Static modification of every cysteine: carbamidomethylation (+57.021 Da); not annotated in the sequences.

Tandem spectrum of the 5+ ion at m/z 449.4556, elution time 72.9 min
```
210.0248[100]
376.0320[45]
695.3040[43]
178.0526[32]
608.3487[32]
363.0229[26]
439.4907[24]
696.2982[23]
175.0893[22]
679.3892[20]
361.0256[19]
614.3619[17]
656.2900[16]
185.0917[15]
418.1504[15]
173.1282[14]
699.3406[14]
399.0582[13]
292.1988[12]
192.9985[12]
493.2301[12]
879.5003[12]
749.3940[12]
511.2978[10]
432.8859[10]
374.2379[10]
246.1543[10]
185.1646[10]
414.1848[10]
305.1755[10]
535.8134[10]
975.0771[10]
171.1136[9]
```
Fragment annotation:
- 374.2379: y3 +LNK
- 511.2978: y4 +H
- 608.3487: y5 +P
- 679.3892: y6 +A
- 879.5003: y8 +SI
- 185.1646: a2
Suggested sequence: VLREIENKSPTPSIAPHLNK - 90%
PTMs: none | Theoretical neutral mass: 2242.2434 Da | Bond coverage: 5 of 19 | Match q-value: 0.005 | Observed mass: 2242.242 Da | Order not fixed by the main ion series: V1-P12, S13-I14, L18-K20

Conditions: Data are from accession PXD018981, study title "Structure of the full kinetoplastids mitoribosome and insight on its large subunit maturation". Organisms in this study: Leishmania tarentolae and Trypanosoma cruzi cruzi. Proteins were proteolysed with trypsin. The experiment used Q Exactive as its mass spectrometer.